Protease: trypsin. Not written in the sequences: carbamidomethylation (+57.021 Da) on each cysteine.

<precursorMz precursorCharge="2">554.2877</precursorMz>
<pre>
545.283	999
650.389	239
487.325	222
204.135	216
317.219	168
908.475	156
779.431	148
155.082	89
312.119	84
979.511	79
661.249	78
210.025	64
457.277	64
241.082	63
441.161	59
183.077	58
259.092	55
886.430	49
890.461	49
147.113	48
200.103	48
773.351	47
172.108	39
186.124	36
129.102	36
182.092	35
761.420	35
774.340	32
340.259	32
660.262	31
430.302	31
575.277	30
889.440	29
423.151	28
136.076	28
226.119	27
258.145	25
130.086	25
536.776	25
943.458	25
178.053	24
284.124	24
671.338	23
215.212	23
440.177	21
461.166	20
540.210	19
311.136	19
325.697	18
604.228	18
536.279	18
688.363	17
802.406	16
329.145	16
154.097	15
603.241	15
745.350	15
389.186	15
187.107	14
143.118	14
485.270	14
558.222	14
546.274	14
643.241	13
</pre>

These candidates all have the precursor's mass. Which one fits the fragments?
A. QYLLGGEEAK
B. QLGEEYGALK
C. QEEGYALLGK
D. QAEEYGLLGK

Best fit: D

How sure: 99%
Annotation: 147.113 = y1; 204.135 = y2; 317.219 = y3; 430.302 = y4; 487.325 = y5; 650.389 = y6; 325.697 = y6²⁺; 779.431 = y7; 908.475 = y8; 979.511 = y9; 200.103 = b2; 329.145 = b3; 129.102 = y1-H2O; 130.086 = y1-NH3; 186.124 = y2-H2O; 187.107 = y2-NH3; 761.420 = y7-H2O; 890.461 = y8-H2O; 182.092 = b2-H2O; 183.077 = b2-NH3; 311.136 = b3-H2O; 312.119 = b3-NH3; 440.177 = b4-H2O; 441.161 = b4-NH3; 603.241 = b5-H2O; 604.228 = b5-NH3; 660.262 = b6-H2O; 661.249 = b6-NH3; 773.351 = b7-H2O; 886.430 = b8-H2O; 943.458 = b9-H2O; 172.108 = a2; 545.283 = precursor-H2O²⁺; 241.082 = internal EE-H2O; 259.092 = internal EE; 136.076 = imm Y